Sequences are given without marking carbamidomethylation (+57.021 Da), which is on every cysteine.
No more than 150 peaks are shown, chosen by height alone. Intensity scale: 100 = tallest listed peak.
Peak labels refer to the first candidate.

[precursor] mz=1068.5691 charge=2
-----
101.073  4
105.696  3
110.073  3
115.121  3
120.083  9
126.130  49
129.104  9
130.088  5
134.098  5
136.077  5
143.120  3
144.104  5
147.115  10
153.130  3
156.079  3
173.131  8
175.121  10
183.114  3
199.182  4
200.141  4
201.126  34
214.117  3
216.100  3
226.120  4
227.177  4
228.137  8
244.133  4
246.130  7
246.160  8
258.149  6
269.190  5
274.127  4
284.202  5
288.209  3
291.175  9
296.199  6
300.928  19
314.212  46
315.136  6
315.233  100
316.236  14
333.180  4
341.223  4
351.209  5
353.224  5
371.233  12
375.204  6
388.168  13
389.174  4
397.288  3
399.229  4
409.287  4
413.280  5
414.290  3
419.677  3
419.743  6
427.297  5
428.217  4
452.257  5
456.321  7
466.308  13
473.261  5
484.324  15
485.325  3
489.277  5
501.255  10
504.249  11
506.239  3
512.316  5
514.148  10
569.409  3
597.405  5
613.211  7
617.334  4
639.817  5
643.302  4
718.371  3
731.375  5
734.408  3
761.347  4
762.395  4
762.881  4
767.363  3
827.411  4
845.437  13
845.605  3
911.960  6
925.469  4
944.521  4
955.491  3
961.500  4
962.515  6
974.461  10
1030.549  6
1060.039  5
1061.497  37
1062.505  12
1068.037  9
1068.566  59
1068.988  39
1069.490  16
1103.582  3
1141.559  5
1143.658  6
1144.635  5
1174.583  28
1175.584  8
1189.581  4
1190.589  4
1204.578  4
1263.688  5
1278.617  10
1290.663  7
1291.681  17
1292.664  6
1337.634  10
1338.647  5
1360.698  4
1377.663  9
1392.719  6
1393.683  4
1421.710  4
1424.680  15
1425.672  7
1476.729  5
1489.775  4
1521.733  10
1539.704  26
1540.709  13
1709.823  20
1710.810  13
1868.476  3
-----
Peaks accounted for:
y1 +R: 175.121
y2 +A: 246.160
y3 +E: 375.204
y4 +E: 504.249
y5 +I: 617.334
y6 +N: 731.375
y8 +EN: 974.461
y9 +S: 1061.497
y10 +L: 1174.583
y11 +Y: 1337.634
y12 +S: 1424.680
y13 +D: 1539.704
y15 +GI: 1709.823
y16++ +I: 911.960
b2 +SL: 201.126
b3 +L: 314.212
b4 +I: 427.297
b5 +G: 484.324
b6 +I: 597.405
b12: 1291.681
y7-H2O: 827.411
y13-H2O++: 761.347
b2-H2O: 183.114
b3-H2O: 296.199
b4-H2O: 409.287
b5-H2O: 466.308
b9-H2O: 944.521
b11-H2O: 1144.635
a2: 173.131
a5: 456.321
a6: 569.409
p-NH3++: 1060.039
internal-LIG: 284.202
internal-LLIG: 397.288
internal-IGID: 399.229
immonium Y: 136.077
b5 iso1: 485.325
y9 iso1: 1062.505
y10 iso1: 1175.584
y11 iso1: 1338.647
y12 iso1: 1425.672
y13 iso1: 1540.709
Peptide call: SLLIGIDSYLSENNIEEAR (probable, 90%)
Modifications: none
Elemental formula: C92H150N24O34
Error: +22.9 ppm
Bonds covered: 17 of 18
Source protein: GHKL domain-containing protein (CNY62_09155, A0A1D2LXI3)
Location: 237-255
Organism: Brochothrix thermosphacta

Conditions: Experimental condition: material: bacterial cells; medium: meat simulation medium; time: exponential growth phase. The protein sample was treated with trypsin for digestion. Instrument used: Q Exactive HF-X. Fragmentation used: HCD.